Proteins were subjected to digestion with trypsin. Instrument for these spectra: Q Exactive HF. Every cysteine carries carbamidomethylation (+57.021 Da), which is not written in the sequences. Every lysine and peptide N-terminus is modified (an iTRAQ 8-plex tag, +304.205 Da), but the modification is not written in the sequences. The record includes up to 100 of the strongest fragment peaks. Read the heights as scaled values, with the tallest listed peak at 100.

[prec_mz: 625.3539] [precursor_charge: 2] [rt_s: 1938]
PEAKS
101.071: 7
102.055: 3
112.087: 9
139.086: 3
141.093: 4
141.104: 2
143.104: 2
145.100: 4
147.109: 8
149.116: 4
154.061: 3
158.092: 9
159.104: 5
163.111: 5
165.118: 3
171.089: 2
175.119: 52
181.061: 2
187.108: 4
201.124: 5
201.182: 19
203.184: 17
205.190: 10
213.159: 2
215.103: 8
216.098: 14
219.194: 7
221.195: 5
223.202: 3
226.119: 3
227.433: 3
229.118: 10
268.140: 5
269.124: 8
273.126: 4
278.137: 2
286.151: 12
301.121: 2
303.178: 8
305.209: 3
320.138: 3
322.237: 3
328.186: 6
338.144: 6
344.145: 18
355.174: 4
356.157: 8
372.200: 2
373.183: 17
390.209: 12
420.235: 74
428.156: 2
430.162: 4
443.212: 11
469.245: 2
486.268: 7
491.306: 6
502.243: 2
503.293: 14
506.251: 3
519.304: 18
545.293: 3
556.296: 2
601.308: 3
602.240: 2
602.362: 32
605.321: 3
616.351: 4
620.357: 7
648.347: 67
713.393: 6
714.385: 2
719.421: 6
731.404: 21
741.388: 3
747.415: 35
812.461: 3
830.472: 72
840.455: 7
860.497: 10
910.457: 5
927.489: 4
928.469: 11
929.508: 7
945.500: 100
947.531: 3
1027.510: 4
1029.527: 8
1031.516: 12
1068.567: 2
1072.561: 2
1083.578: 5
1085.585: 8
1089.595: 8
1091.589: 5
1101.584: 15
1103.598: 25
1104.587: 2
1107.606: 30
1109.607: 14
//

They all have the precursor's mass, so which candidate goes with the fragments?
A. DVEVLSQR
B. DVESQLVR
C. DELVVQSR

Option A.

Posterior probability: 0.99
Assigned peaks: 175.119 = y1, 303.178 = y2, 390.209 = y3, 503.293 = y4, 602.362 = y5, 731.404 = y6, 830.472 = y7, 420.235 = b1, 519.304 = b2, 648.347 = b3, 747.415 = b4, 860.497 = b5, 947.531 = b6, 158.092 = y1-NH3, 286.151 = y2-NH3, 372.200 = y3-H2O, 373.183 = y3-NH3, 486.268 = y4-NH3, 713.393 = y6-H2O, 714.385 = y6-NH3, 812.461 = y7-H2O, 929.508 = b6-H2O, 491.306 = a2, 620.357 = a3, 719.421 = a4, 616.351 = parent-H2O++, 201.124 = internal LS, 213.159 = internal VL, 216.098 = internal SQ, 229.118 = internal VE, 328.186 = internal VEV, 101.071 = imm. Q, 102.055 = imm. E, 112.087 = imm. R-NH3